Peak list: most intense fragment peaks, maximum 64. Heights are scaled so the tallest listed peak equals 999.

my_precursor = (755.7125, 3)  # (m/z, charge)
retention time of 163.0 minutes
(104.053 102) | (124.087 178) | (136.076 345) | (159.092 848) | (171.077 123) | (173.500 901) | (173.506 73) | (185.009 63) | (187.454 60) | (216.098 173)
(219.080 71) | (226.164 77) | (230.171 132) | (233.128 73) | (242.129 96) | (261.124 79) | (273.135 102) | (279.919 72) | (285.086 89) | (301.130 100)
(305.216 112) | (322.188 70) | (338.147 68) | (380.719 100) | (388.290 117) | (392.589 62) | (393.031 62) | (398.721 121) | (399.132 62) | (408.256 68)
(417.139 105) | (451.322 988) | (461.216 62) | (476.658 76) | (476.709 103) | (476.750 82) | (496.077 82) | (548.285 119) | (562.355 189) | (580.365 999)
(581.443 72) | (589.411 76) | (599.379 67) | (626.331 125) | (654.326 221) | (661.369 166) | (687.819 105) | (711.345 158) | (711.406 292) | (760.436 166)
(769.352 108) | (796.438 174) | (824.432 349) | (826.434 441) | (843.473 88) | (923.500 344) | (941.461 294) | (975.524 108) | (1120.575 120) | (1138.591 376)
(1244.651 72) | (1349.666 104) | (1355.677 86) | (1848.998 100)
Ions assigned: {"y1": 451.322, "y1^2+": 226.164, "y2": 580.365, "y3": 711.406, "y4": 826.434, "y5": 941.461, "b2": 261.124, "b8": 923.500, "b10": 1138.591, "y2-18": 562.355, "b10-18": 1120.575, "b11-17^2+": 654.326, "b12-18^2+": 711.345, "b13-17^2+": 769.352, "a2": 233.128, "internal TN": 216.098, "internal NW-28": 273.135, "internal NW": 301.130, "internal WDD": 417.139, "M immonium": 104.053, "Y immonium": 136.076, "W immonium": 159.092, "whole tag": 305.216}
Candidate: YPIEHGIITNWDDMEK[TMTpro], confident, 99%
Modifications: a TMTpro tag on K16; Molecular formula: C96[13C]7H154N22[15N]2O31S; Theoretical neutral mass: 2264.1108 Da; Backbone bonds with an ion: 8 of 15; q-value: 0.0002

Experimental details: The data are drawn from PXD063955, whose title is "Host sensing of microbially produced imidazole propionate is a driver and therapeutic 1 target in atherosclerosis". This sample is of Mus musculus origin. The digestion used trypsin. Instrument = Orbitrap Fusion; fragmentation = HCD.